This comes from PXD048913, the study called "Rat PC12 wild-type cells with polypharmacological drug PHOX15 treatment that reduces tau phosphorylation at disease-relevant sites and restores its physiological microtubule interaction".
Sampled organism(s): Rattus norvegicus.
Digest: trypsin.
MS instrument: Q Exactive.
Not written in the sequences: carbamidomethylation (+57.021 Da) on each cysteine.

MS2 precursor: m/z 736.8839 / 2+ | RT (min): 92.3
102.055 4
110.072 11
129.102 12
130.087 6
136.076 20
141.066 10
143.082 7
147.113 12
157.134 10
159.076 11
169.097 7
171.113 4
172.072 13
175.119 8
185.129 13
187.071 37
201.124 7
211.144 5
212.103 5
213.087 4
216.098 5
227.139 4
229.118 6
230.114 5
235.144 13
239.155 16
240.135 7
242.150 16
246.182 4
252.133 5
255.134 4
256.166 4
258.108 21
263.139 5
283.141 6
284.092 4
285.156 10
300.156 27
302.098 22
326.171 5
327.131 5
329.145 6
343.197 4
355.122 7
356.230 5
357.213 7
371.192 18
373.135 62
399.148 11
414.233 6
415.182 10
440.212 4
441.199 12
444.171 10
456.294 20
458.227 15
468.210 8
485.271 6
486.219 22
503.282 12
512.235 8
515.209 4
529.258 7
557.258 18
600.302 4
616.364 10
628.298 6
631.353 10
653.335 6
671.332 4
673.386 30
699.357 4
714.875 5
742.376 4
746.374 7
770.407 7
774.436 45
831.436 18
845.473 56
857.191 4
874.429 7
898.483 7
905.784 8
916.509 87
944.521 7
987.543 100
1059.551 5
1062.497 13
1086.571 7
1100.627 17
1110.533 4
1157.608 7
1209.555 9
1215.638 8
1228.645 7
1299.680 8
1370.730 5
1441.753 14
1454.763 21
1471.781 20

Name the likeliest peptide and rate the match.
* ADADLAAATGLEQVK | 0.99

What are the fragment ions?
147.113: y1 | 246.182: y2 | 503.282: y4 | 616.364: y5 | 673.386: y6 | 774.436: y7 | 845.473: y8 | 916.509: y9 | 987.543: y10 | 1100.627: y11 | 187.071: b2 | 258.108: b3 | 373.135: b4 | 486.219: b5 | 557.258: b6 | 628.298: b7 | 129.102: y1-H2O | 130.087: y1-NH3 | 356.230: y3-H2O | 357.213: y3-NH3 | 485.271: y4-H2O | 414.233: y8-H2O^2+ | 355.122: b4-H2O | 468.210: b5-H2O | 159.076: a2 | 230.114: a3 | 458.227: a5 | 529.258: a6 | 600.302: a7 | 143.082: internal AA | 157.134: internal LA-CO | 171.113: internal GL | 185.129: internal LA | 201.124: internal DL-CO | 229.118: internal DL | 256.166: internal LAA | 300.156: internal ADL | 302.098: internal DAD | 343.197: internal ATGL | 371.192: internal LEQ | 415.182: internal DADL | 102.055: immonium E

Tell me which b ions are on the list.
b2, b3, b4, b5, b6 and b7.

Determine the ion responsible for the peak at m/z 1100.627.
The peak at m/z 1100.627 is assigned to y11, which represents the last 11 residues (LAAATGLEQVK), charge 1+.

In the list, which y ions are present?
y1, y2, y4, y5, y6, y7, y8, y9, y10 and y11.